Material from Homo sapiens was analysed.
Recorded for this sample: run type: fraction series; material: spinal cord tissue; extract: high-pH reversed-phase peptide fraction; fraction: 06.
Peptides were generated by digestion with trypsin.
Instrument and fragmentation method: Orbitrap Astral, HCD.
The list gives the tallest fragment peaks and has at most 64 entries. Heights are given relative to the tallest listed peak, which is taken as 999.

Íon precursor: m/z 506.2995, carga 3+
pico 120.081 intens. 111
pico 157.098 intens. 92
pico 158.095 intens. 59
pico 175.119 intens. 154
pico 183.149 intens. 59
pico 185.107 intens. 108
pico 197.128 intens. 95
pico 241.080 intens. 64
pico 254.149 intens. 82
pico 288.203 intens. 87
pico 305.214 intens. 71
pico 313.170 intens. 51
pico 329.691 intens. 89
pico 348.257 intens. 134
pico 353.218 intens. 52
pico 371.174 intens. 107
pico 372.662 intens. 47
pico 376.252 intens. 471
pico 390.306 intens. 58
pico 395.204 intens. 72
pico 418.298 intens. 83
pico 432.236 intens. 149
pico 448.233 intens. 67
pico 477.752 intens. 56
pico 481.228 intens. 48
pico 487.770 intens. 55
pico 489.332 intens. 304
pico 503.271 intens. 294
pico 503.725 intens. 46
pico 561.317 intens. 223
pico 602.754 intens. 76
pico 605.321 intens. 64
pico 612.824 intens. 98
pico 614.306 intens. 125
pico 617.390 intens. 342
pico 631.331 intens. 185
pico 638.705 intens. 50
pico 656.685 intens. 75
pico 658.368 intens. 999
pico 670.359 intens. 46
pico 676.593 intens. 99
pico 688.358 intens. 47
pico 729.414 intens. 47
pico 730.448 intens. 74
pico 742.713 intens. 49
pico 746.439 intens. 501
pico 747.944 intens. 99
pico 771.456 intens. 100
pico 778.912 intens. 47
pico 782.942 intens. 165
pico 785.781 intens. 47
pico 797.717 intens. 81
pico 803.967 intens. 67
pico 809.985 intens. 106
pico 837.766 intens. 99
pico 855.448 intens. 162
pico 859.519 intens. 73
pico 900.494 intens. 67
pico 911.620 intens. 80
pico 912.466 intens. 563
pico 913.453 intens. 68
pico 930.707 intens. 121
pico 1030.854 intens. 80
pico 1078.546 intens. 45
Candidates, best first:
#1 [+304.2071]-ALQELPLC[+57.0215]LR, 0.99
Precursor mass error: -0.1 ppm; Share of listed intensity explained: 47%; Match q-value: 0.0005; Protein: Cell death regulator Aven (AVEN, Q9NQS1); Taxon: Homo sapiens
Fragment matches:
- y(1), 175.119
- y(2), 288.203
- y(3), 448.233
- y(4), 561.317
- y(5), 658.368
- y(5)++, 329.691
- y(6), 771.456
- y(7), 900.494
- b(1), 376.252
- b(2), 489.332
- b(3), 617.390
- b(4), 746.439
- b(5), 859.519
- y(1)-NH3, 158.095
- b(4)-NH3, 729.414
- a(1), 348.257
- PLC[+57.0215] internal, 371.174
- tag ion, 305.214